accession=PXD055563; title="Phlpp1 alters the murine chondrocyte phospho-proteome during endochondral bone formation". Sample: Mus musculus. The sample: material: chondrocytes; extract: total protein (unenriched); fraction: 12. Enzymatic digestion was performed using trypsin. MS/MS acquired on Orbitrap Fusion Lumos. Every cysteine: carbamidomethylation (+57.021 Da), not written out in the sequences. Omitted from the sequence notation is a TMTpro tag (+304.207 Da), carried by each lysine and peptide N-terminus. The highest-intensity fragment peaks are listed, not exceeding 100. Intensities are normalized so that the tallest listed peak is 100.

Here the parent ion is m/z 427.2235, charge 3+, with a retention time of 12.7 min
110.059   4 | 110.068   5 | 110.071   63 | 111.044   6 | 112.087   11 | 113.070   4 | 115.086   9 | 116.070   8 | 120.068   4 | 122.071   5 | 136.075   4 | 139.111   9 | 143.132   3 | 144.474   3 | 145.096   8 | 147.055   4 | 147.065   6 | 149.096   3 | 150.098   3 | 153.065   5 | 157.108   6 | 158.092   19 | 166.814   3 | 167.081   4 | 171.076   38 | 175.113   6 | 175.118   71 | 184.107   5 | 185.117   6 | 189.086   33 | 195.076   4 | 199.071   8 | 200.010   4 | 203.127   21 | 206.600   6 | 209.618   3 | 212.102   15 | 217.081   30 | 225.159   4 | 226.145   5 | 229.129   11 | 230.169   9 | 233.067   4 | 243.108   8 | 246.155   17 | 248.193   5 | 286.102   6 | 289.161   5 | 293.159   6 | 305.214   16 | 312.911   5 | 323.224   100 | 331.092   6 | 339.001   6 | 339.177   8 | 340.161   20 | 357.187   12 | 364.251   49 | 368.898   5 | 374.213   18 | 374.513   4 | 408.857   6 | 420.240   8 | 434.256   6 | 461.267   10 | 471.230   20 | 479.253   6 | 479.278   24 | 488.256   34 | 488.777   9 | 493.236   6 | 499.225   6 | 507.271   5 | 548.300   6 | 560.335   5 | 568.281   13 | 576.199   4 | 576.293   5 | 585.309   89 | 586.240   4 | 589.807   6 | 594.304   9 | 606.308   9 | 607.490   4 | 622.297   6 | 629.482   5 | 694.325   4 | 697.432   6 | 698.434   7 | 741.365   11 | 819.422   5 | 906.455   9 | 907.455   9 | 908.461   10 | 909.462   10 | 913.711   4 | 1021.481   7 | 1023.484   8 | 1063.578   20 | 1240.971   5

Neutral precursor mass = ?
1278.649 Da, calculated as (m/z − 1.00728) × 3.

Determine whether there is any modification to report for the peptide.
No, nothing to report.

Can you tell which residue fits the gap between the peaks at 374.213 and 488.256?
The distance between the peaks is 114.043, which fits the residue mass of asparagine (N), 114.043.

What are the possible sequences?
  TDSSPNQAR | 98%

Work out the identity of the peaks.
112.087 -> R-NH3 immonium, 157.108 -> y1-H2O, 158.092 -> y1-NH3, 175.118 -> y1, 229.129 -> y2-NH3, 246.155 -> y2, 293.159 -> y5²⁺, 305.214 -> whole tag, 340.161 -> internal PNQ, 357.187 -> y3-NH3, 374.213 -> y3, 471.230 -> y4-NH3, 488.256 -> y4, 568.281 -> y5-NH3, 585.309 -> y5, 741.365 -> y7-H2O, 906.455 -> b6, 907.455 -> b6 isotope, 908.461 -> b6 2nd isotope, 909.462 -> b6 3rd isotope

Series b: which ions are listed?
b6.

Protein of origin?
Polypyrimidine tract-binding protein 1 (Ptbp1, P17225), residues 137 to 145.